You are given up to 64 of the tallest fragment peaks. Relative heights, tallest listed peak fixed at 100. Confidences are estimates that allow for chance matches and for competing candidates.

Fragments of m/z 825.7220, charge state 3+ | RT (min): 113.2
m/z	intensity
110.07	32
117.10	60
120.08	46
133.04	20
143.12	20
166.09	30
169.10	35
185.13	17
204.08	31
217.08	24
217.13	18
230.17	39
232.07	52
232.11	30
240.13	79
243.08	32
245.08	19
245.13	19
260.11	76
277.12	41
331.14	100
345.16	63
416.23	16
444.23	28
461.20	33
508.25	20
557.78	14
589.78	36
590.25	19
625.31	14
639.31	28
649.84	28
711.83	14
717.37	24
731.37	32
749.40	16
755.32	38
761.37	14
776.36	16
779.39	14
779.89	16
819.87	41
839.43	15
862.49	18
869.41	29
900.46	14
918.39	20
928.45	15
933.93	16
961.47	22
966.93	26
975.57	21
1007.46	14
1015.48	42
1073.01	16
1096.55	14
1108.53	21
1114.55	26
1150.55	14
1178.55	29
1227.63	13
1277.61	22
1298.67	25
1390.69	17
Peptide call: VC[Carbamidomethyl]ALVSC[Carbamidomethyl]ASHK[TMT6plex]DYPFTDEF - 90%
Mods: carbamidomethylation on C2, carbamidomethylation on C7 and a TMT 6/10/11-plex tag on K11; Calculated mass: 2474.1449 Da; Share of listed intensity explained: 42%; Backbone bonds with an ion: 8 of 18; Protein: NADP-dependent oxidoreductase domain-containing protein (AKR1B1, A0ABI7WVV4); Residues: 298-316; Stretches of unproven order: V1-C2, S6-H10, K11-D12, P14-E18
Ions assigned: y1 at 166.09; y6 at 755.32; y7 at 918.39; y9 at 1390.69; y14^2 at 966.93; y16^2 at 1073.01; y17^2 at 1108.53; b2 at 260.11; b3 at 331.14; b4 at 444.23; b12^2 at 779.39; y2-H2O at 277.12; y15-H2O^2 at 1007.46; a2 at 232.11; a4 at 416.23; C[Carbamidomethyl]AL internal at 345.16; PFTD internal at 461.20; PFTDE internal at 590.25; H immonium at 110.07; F immonium at 120.08; C(cam) immonium at 133.04; cleaved tag at 230.17; b12^2+i at 779.89

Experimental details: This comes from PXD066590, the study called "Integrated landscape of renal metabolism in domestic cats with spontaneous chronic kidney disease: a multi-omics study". In terms of species, the sample is from Felis catus. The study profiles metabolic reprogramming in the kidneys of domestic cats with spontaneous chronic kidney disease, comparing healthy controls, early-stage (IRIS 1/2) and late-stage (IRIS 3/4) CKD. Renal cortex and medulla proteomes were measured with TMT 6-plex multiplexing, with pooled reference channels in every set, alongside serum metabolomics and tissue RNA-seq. Sample details: material: kidney medulla. Protein cleavage by trypsin. The experiment used Orbitrap Fusion Lumos as its mass spectrometer.